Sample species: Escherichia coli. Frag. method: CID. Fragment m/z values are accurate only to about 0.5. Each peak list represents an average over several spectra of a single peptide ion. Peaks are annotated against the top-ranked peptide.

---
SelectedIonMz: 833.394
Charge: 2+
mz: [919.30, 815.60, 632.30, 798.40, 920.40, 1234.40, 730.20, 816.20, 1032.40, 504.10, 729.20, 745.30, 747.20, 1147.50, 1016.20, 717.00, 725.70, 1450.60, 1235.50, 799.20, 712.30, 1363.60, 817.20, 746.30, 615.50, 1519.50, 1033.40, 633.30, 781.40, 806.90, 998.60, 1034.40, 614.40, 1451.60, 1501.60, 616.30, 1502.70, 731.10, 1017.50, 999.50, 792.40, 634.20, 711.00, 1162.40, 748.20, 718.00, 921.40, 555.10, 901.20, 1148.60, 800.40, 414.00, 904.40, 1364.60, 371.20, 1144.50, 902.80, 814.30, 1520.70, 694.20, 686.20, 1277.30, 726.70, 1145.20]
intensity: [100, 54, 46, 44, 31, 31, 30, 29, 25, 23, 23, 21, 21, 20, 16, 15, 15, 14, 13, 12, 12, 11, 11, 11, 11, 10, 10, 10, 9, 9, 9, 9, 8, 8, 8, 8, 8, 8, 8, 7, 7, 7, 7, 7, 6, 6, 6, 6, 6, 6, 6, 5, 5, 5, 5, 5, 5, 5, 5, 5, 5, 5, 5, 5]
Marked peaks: 371.20 = y3-18, 414.00 = b4-18, 504.10 = y4, 632.30 = y5, 633.30 = y5+i, 725.70 = y13(2+), 729.20 = b7-18, 730.20 = b7-17, 731.10 = b7-17+i, 745.30 = y6, 746.30 = y6+i, 747.20 = b7, 748.20 = b7+i, 814.30 = y7-18, 816.20 = b8-18, 904.40 = b9-17, 919.30 = y8, 920.40 = y8+i, 1032.40 = y9, 1033.40 = y9+i, 1034.40 = b10, 1144.50 = b11-18, 1147.50 = y10, 1148.60 = y10+i, 1162.40 = b11, 1234.40 = y11, 1235.50 = y11+i, 1277.30 = b12, 1363.60 = y12, 1364.60 = y12+i, 1450.60 = y13, 1451.60 = y13+i, 1501.60 = b14-18, 1502.70 = b14-18+i, 1519.50 = b14, 1520.70 = b14+i
What it could be:
1) TNSESDLSSIQDEIK (99%)
Chemical formula: C67H112N18O31 | Monoisotopic mass: 1664.7741 Da | Matched intensity: 66% | Bonds covered: 11 of 14 | Protein match: Flagellin (fliC, P04949) | Organism: Escherichia coli | Residues whose order the peaks leave open: T1-N2, E13-I14